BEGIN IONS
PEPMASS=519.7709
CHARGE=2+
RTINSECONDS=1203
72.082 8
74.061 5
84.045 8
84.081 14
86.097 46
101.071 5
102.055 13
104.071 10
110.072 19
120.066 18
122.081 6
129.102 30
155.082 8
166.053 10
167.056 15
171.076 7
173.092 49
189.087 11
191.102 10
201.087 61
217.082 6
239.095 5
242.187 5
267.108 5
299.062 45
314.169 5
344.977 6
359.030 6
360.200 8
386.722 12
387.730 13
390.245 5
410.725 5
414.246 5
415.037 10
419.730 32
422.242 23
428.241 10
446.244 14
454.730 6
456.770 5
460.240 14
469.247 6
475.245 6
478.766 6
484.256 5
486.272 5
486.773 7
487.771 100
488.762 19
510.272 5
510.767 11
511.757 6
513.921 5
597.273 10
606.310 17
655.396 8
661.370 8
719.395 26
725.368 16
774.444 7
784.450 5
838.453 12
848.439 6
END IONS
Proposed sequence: AEIKKM(ox)MAT (confidence 50%); or AEIKKMM(ox)AT (confidence 45%)
Protein's organism: Homo sapiens
Observed mass: 1037.527 Da
Interpreted peaks (first sequence):
74.061  imm(T)
84.045  imm(E-H2O)
84.081  imm(K-NH3)
86.097  imm(L/I)
102.055  y1-H2O
120.066  y1
173.092  a2
191.102  y2
201.087  b2
314.169  b3
387.730  y7-CH4SO 2+
410.725  y7-H2O 2+
419.730  y7 2+
460.240  b8 2+
475.245  y8-H2O 2+
484.256  y8 2+
487.771  precursor-CH4SO 2+
510.767  precursor-H2O 2+
597.273  y5
661.370  y6-CH4SO
725.368  y6
838.453  y7
848.439  b7

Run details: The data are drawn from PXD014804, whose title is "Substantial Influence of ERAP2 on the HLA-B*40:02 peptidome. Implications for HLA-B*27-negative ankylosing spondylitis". The sample was sourced from Homo sapiens. The sample: strain: HMy2.C1R transfected with HLA-B*40:02; material: B lymphoblastoid cells; extract: HLA class I-bound peptides (W6/32 immunoaffinity, acid elution). No protease was used to prepare these peptides. For these measurements the instrument was Q Exactive and fragmentation was done by HCD.